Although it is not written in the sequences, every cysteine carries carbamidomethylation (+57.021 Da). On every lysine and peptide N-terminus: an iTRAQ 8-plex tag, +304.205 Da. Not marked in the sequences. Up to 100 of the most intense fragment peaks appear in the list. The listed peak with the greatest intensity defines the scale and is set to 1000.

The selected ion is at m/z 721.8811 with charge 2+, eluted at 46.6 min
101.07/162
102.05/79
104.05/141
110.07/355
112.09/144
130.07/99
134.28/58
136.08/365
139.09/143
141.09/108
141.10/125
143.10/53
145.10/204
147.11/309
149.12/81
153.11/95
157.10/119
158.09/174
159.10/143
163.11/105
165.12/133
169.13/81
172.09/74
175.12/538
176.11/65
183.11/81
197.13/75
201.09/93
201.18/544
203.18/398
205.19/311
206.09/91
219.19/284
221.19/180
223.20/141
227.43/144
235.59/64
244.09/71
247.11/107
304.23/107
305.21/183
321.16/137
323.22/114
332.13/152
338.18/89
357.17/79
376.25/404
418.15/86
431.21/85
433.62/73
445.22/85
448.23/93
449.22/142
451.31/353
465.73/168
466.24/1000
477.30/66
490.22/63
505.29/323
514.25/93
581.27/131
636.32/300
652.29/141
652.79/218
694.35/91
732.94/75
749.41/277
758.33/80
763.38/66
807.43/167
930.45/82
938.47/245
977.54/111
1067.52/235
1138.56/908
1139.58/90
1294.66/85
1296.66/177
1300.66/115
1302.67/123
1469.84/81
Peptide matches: {"AEMLLDQYR": "very high"}
Explained intensity: 39%
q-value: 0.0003
Measured neutral mass: 1441.748 Da
Residues whose order the peaks leave open: none
Matched peaks:
| m/z | ion |
|---|---|
| 466.24 | y3 |
| 175.12 | y1 |
| 376.25 | b1 |
| 136.08 | imm. Y |
| 505.29 | b2 |
| 636.32 | b3 |
| 749.41 | b4 |
| 938.47 | y7 |
| 1067.52 | y8 |
| 305.21 | cleaved tag |
| 158.09 | y1-NH3 |
| 807.43 | y6 |
| 101.07 | imm. Q |
| 112.09 | imm. R-NH3 |
| 449.22 | y3-NH3 |
| 104.05 | imm. M |
| 321.16 | y2-NH3 |
| 581.27 | y4 |
| 977.54 | b6 |
| 448.23 | y3-H2O |
| 694.35 | y5 |
| 338.18 | y2 |
| 102.05 | imm. E |
| 477.30 | a2 |

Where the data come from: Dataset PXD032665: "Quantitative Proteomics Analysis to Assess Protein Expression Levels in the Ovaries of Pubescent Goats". The sample was sourced from Capra hircus. Sample conditions: strain: Anhui white goat; material: ovary; itraq mix: prepubertal and pubertal ovaries. The protease used was trypsin. For these measurements the instrument was Q Exactive HF.